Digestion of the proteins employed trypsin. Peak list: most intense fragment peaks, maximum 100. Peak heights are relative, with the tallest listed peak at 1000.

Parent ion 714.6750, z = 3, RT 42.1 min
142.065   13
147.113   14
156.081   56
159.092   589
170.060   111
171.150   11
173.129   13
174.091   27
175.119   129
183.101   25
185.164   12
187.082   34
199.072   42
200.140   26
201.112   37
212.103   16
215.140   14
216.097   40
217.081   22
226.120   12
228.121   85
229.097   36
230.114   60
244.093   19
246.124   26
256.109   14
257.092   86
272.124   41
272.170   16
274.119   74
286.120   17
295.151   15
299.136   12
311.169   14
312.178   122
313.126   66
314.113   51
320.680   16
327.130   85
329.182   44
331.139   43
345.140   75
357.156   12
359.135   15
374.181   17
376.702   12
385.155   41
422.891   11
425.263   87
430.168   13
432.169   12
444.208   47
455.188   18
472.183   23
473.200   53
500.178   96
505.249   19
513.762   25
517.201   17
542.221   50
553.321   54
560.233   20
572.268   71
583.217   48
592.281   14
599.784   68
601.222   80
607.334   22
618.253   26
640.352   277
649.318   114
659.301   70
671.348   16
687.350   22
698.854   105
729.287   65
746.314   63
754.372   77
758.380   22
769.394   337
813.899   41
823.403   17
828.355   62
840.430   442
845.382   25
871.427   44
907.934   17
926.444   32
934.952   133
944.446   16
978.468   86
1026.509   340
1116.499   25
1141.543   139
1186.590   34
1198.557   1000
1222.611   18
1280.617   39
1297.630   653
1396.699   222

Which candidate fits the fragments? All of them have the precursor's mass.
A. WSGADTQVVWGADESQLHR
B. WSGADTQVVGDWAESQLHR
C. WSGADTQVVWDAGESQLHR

The answer is WSGADTQVVGDWAESQLHR, option B.

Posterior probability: 90%
Annotated peaks: 159.092: immonium W, 175.119: y(1), 199.072: int DT-H2O, 212.103: int TQ-H2O, 216.097: int SQ, 217.081: int DT, 230.114: int TQ, 244.093: int GAD, 246.124: a(2), 256.109: b(2)-H2O, 272.124: int VGD, 274.119: b(2), 295.151: y(2)-NH3, 311.169: int TQV-H2O, 312.178: y(2), 313.126: b(3)-H2O, 320.680: y(5)++, 327.130: int DTQ-H2O, 329.182: int TQV, 331.139: b(3), 345.140: int DTQ, 359.135: int GDW, 425.263: y(3), 444.208: int DTQV, 505.249: y(8)-NH3++, 513.762: y(8)++, 517.201: b(5), 553.321: y(4), 599.784: y(10)++, 618.253: b(6), 640.352: y(5), 649.318: y(11)++, 698.854: y(12)++, 729.287: b(7)-NH3, 746.314: b(7), 754.372: y(13)-NH3++, 769.394: y(6), 823.403: y(7)-NH3, 828.355: b(8)-NH3, 840.430: y(7), 845.382: b(8), 926.444: b(9)-H2O, 934.952: y(17)++, 944.446: b(9), 978.468: y(18)++, 1026.509: y(8), 1116.499: b(11), 1141.543: y(9), 1198.557: y(10), 1280.617: y(11)-NH3, 1297.630: y(11), 1396.699: y(12)